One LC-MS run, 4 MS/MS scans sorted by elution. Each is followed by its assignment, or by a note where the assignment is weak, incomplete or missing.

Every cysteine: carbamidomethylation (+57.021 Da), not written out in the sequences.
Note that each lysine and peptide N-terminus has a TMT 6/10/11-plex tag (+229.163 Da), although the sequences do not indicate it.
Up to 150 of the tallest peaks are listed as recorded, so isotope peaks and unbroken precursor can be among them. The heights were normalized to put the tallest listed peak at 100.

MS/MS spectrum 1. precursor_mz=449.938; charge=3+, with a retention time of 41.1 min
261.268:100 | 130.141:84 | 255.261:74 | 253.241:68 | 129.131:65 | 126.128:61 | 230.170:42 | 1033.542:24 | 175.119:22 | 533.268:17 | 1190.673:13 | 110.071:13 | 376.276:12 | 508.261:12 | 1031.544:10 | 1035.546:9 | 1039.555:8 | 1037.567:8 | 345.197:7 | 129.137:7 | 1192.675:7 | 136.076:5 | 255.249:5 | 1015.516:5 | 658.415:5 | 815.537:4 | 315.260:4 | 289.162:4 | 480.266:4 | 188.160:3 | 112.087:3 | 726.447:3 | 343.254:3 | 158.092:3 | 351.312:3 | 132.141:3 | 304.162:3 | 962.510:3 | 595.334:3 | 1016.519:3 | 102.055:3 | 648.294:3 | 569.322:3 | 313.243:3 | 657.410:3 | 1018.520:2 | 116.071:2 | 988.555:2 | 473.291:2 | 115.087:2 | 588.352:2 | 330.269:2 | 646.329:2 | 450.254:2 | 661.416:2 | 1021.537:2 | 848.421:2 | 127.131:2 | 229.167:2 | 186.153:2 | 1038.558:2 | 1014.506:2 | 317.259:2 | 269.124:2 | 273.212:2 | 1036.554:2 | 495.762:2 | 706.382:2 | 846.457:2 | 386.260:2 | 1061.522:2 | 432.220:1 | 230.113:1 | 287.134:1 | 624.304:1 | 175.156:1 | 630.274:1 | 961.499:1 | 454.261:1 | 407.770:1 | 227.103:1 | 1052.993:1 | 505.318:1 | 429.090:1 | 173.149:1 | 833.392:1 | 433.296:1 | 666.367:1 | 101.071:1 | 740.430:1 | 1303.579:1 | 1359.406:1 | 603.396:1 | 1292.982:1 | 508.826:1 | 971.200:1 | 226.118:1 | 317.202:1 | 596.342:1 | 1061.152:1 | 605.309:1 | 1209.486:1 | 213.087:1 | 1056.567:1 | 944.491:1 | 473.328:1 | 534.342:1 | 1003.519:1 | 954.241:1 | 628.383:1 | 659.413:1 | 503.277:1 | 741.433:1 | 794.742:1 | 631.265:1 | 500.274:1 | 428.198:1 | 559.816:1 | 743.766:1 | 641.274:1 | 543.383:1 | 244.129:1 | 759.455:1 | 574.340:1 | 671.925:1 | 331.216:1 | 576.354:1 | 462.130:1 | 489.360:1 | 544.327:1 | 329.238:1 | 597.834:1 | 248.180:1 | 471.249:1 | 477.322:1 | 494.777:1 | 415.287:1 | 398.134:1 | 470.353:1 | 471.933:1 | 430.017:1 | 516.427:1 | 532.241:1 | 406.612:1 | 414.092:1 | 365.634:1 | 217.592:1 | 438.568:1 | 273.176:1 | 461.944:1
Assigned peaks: y1 = 175.12 | y2 = 304.16 | y3 = 432.22 | y4 = 533.27 | y5 = 648.29 | y6++ = 503.28 | b1 = 343.25 | b3 = 815.54 | y1-NH3 = 158.09 | y2-NH3 = 287.13 | y5-NH3 = 631.27 | a1 = 315.26 | Imm-Q = 101.07 | Imm-E = 102.06 | Imm-R-NH3 = 112.09 | intact tag = 230.17 | reporter ion = 126.13 | reporter ion = 127.13 | reporter ion = 129.13 | reporter ion = 129.14 | reporter ion = 130.14
Peptide: LKDTQER (confidence 0.90)

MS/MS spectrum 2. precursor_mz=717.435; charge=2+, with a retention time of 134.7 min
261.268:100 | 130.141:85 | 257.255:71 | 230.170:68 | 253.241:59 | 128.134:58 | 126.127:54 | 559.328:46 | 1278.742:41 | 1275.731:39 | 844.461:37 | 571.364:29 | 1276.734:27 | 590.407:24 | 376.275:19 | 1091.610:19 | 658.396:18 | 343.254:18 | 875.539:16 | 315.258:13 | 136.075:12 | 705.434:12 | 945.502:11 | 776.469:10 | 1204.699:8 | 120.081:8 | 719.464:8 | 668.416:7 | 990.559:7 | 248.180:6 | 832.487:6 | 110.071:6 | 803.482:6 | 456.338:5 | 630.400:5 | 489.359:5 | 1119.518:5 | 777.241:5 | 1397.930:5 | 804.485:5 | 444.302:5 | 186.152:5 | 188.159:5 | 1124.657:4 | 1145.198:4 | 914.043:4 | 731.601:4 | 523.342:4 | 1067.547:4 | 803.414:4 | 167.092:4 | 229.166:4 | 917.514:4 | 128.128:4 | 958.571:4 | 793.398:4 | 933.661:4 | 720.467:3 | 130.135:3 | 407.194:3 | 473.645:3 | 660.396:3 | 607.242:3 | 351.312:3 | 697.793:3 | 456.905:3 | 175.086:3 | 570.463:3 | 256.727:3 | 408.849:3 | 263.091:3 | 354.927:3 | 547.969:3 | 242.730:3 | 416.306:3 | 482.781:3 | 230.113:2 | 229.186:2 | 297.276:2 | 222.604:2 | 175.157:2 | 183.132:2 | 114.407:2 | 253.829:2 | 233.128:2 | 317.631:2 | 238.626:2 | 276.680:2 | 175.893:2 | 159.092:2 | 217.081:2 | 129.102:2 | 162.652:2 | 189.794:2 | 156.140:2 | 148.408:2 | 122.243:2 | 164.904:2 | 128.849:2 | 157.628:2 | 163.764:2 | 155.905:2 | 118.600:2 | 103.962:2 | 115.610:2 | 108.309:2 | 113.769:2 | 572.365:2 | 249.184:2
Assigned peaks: y1 = 376.28 | y2 = 489.36 | y5 = 776.47 | y8 = 1091.61 | b1 = 343.25 | b3 = 571.36 | b4 = 658.40 | b7 = 945.50 | y4-NH3 = 630.40 | y7-H2O = 958.57 | a1 = 315.26 | a7 = 917.51 | intact tag = 230.17 | reporter ion = 126.13 | reporter ion = 128.13 | reporter ion = 128.13 | reporter ion = 130.14 | reporter ion = 130.14 | b3 M+1 = 572.37
Peptide: IDLSEASIK (confidence 0.35)

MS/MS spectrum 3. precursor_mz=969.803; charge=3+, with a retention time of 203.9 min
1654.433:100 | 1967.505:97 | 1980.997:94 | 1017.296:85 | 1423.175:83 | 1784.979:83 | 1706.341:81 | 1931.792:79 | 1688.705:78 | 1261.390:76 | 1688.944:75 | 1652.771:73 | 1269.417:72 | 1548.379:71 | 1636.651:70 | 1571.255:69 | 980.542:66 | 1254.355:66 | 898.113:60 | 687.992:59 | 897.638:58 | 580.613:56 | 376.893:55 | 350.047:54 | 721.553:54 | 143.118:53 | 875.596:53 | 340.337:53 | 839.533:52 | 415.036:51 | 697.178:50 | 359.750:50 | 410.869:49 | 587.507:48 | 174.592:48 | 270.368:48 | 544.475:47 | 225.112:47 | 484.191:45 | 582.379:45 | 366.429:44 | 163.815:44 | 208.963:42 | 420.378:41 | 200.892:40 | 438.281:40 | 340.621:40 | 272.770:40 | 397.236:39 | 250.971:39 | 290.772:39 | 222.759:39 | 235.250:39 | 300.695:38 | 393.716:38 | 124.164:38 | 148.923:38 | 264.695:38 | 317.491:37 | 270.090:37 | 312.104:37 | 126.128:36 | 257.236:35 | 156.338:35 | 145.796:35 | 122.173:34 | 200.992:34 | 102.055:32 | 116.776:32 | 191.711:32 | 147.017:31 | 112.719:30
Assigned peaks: -
Peptide: not identified

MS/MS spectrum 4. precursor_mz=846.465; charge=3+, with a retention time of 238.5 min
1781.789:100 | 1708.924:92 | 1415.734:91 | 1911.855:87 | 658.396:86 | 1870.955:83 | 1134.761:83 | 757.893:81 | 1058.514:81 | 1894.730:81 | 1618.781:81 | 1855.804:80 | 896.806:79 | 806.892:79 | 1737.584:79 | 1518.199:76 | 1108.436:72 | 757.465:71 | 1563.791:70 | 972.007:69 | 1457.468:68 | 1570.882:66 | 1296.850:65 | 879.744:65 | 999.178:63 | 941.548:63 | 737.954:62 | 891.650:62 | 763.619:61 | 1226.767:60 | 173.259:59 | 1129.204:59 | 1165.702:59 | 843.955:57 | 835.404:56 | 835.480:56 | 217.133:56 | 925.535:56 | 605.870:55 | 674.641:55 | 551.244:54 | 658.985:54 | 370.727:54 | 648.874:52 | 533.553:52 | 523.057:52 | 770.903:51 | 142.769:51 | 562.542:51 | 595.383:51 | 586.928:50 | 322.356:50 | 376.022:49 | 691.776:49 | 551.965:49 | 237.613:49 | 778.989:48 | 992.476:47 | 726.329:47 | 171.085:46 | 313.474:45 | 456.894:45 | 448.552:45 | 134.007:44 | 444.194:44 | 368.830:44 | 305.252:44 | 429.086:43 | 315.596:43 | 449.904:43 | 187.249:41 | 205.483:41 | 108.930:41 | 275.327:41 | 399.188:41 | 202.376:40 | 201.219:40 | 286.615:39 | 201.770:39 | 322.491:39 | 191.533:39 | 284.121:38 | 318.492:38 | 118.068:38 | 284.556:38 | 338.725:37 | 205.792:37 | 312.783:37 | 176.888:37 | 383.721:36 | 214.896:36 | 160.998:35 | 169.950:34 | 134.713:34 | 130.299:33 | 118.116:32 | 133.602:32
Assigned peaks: -
Peptide: none found

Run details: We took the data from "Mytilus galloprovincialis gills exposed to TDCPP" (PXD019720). Organism(s): Mytilus galloprovincialis. Sample details: run type: fraction series; material: gills; mixed conditions: control, solvent control (acetone) and TDCPP 10 µg/L at 7 and 28 days; extract: high pH reversed-phase peptide fraction; fraction: fraction 4. Cleaved with trypsin. Analysis was carried out on LTQ Orbitrap Elite.